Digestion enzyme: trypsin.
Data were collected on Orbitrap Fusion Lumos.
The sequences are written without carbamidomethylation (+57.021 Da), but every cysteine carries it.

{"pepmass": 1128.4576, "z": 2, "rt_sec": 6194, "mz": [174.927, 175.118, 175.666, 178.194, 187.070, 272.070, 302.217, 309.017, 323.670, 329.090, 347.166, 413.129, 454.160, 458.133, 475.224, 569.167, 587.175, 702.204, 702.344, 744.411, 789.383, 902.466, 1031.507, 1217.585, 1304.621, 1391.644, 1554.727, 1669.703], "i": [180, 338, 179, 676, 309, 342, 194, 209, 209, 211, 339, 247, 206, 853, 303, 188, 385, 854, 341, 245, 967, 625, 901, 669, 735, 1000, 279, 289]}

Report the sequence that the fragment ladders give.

Precursor m/z 1128.4576 at 2+ works out to 2254.901 Da neutral mass.

From the C-terminus, the y series, with water plus one proton (19.018) as its origin:
y1 175.118: +156.100 = R
y3 347.166: +172.048 = a gap that could be D + G
y4 475.224: +128.058 = Q
y6 702.344: +227.120 = a gap that could be A + R, or L/I + N, or Q + V
y7 789.383: +87.039 = S
y8 902.466: +113.083 = L/I
y9 1031.507: +129.041 = E
y10 1217.585: +186.078 = W
y11 1304.621: +87.036 = S
y12 1391.644: +87.023 = S
Going from the last y ion to the whole peptide (MH+): 864.26 = a gap, left open

In the b series, reading runs from the N-terminus and begins at a proton (1.007):
b(n) 272.070: +271.063 = a gap, left open
b(n) 329.090: +57.020 = G
b(n) 458.133: +129.043 = E
b(n) 587.175: +129.042 = E
b(n) 702.204: +115.029 = D

Given the precursor mass, the b ion at 702.204 and the y ion at 1391.644 break bonds that are 163.07 apart: Y

Result: {271.063}GEEDYSSWELS{227.120}Q{172.048}R, incomplete where a mass is shown. Mass does not tell L from I, so L stands for either.

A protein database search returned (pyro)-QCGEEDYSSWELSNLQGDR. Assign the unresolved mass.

Gap 271.063 -> (pyro)-QC(cam) (271.063)
Gap 227.120 -> NL (227.127)
Gap 172.048 -> GD (172.048)
The peptide's calculated mass is 2254.907 Da.

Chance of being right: 0.99
Identified fragments: 175.118 -> y1, 347.166 -> y3, 475.224 -> y4, 702.344 -> y6, 789.383 -> y7, 902.466 -> y8, 1031.507 -> y9, 1217.585 -> y10, 1304.621 -> y11, 1391.644 -> y12, 1554.727 -> y13, 272.070 -> b2, 329.090 -> b3, 458.133 -> b4, 587.175 -> b5, 702.204 -> b6, 569.167 -> b5-H2O, 187.070 -> internal-GE